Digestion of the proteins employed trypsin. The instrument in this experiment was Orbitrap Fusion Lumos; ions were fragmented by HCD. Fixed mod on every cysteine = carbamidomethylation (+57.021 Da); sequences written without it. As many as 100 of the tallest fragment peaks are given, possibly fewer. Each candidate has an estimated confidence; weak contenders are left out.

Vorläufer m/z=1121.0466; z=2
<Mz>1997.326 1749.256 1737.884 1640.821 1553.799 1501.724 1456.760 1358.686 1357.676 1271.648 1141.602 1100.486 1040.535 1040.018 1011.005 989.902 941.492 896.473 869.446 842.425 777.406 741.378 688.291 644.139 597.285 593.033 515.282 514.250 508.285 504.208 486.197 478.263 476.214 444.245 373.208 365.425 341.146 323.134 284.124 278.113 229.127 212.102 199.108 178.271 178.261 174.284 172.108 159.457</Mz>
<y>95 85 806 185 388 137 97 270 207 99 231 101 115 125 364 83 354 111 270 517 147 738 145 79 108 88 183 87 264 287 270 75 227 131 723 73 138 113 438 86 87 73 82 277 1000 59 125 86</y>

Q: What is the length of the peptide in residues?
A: Number of residues: 22.

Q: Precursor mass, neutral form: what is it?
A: From (m/z − 1.00728) × 2 we get 2240.079 Da.

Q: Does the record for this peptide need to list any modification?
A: None to report.

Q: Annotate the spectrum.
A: internal TP = 199.11, internal GPG = 212.10, internal PGE = 284.12, internal GPGE = 341.15, y3+ = 373.21, y4+ = 444.25, a5+ = 476.21, b5-H2O+ = 486.20, b5+ = 504.21, internal PVSET = 514.25, y5+ = 515.28, internal PSPVSE = 597.29, b7+ = 688.29, y7+ = 741.38, y15++ = 777.41, y8+ = 842.43, y17++ = 869.45, y9+ = 941.49, y20++ = 1011.01, b11+ = 1100.49, y11+ = 1141.60, y13+ = 1357.68, y13+ M+1 = 1358.69, y14+ = 1456.76, y15+ = 1553.80, y16+ = 1640.82, y17+ = 1737.88

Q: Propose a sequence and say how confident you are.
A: YGPGEPSPVSETVVTPEAAPEK - 99%

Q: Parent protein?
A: Neural cell adhesion molecule L1 (L1CAM, A9CB47, Papio anubis), residues 762 to 783.

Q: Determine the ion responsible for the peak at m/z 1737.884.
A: Identity of m/z 1737.884: y17+ - the last 17 residues (PSPVSETVVTPEAAPEK), charge 1+.

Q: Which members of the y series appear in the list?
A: y3, y4, y5, y7, y8, y9, y11, y13, y14, y15, y16, y17 and y20.

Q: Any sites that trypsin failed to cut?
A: No site was missed.